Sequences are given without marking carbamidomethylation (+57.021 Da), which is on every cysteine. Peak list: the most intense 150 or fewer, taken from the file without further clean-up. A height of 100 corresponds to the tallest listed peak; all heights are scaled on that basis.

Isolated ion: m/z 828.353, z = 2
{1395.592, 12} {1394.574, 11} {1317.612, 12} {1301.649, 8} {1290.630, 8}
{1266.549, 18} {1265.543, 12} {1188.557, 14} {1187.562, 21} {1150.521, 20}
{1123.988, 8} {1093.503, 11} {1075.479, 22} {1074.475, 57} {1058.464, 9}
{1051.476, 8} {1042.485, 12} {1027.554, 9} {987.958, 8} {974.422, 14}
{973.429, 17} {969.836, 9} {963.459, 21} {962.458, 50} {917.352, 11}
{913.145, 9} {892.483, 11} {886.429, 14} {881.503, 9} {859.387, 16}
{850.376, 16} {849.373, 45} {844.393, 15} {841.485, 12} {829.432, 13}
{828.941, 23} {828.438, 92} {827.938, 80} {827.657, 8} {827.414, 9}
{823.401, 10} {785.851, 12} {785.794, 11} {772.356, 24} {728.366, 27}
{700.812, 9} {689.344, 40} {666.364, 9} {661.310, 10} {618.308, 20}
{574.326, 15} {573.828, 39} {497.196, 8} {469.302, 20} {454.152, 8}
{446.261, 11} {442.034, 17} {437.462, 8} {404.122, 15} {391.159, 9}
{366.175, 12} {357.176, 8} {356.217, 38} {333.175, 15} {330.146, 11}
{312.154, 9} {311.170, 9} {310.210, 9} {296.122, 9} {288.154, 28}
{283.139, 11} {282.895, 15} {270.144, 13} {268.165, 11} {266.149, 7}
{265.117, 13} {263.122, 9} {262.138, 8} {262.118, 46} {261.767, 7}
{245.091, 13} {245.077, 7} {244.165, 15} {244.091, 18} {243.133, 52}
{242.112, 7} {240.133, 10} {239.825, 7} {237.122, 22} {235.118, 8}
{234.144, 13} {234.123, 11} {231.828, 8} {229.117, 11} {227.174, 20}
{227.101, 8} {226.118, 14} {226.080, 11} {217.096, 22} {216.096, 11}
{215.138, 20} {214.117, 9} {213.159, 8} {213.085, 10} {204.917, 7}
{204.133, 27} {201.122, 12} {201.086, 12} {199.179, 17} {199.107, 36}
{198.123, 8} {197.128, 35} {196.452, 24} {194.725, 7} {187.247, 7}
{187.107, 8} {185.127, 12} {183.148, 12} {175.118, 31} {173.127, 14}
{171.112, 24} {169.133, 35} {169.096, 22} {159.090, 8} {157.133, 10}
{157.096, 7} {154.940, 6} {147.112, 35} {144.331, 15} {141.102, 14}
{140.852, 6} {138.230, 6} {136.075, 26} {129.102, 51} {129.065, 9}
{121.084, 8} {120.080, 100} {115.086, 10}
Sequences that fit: {"FNEDGMLCAGDLEGK": 0.99}
Modified residues: only the fixed ones
Elemental formula: C68H106N18O26S2
Calculated monoisotopic mass: 1654.6967 Da
Intensity explained: 27%
Bond coverage: 12 of 14
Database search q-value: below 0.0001
Source protein: trypsin (LOC115589972, A0A671UCY9)
Position in protein: 658-672
Matched peaks:
ion	m/z
y1	147.11
y2	204.13
y3	333.18
y4	446.26
y6	618.31
y7	689.34
y8	849.37
y9	962.46
y10	1093.50
y11	1150.52
y12	1265.54
b2	262.12
b3	391.16
y1-H2O	129.10
y2-NH3	187.11
b2-NH3	245.09
a2	234.12
internal-AGD	244.09
internal-AGDL	357.18
internal-CAGD	404.12
imm(F)	120.08
imm(F) 13C	121.08
b2 13C	263.12
y8 13C	850.38
y9 13C	963.46
y12 13C	1266.55
Probably co-isolated: ELLLLTNSPDEQQR (2+), giving y1 175.12, b2 243.13, b3 356.22, b4 469.30, y6 772.36, y7 859.39, y8 973.43, y9 1074.48, y10 1187.56

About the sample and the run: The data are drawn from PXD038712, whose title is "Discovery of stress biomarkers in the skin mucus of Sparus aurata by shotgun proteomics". The sample was obtained from Sparus aurata. The sample: material: skin mucus; treatment: hypoxia. The proteins had been digested by trypsin. Source instrument: Q Exactive.